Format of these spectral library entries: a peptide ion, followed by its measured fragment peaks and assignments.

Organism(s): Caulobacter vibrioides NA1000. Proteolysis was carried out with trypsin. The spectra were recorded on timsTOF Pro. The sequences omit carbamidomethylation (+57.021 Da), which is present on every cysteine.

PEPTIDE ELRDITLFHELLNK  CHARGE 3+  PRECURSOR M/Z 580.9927
200.141 2
253.115 2
269.106 2
270.185 3
306.679 4
311.196 3
380.193 5 "internal HEL"
400.237 4
402.493 2
450.759 3
451.250 6
456.245 3
487.327 6 "y4"
514.261 3 "b4"
529.741 2
537.974 3 "y13^3+"
544.214 2
549.301 2 "y9-NH3^2+"
551.657 3
563.305 3 "b9^2+"
588.338 5
616.366 14 "y5"
627.825 15 "b10^2+"
629.336 4
687.403 8
696.713 3
710.385 3 "b6-H2O"
728.392 6 "b6"
741.413 5 "y12-NH3^2+"
753.430 4 "y6"
783.930 4
796.469 3
797.928 12 "b13^2+"
841.475 4 "b7"
901.536 5
945.470 4
988.539 6 "b8"
1367.728 17 "b11"
1722.938 19
1740.961 100 "parent"
Probability: 0.99

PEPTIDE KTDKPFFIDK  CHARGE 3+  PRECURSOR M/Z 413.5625
209.088 5
217.131 8
245.126 6
262.137 12 "y2"
267.143 6
280.122 8
288.200 5
289.199 6
294.144 4
295.141 6
327.165 9 "b3-H2O"
337.166 5
338.185 12
359.135 4
375.219 6 "y3"
384.162 4
392.195 32 "internal PFF"
408.235 5
409.217 9
410.168 5
417.243 4
454.272 4
464.263 4
473.269 13 "b4"
510.270 12
522.289 18 "y4"
552.278 4
559.330 5
561.302 4
589.300 6
599.313 5
616.342 100
619.303 17
633.385 4
669.362 15 "y5"
715.406 15
717.392 9 "b6"
766.418 7 "y6"
819.435 11
825.450 21
Probability: 0.99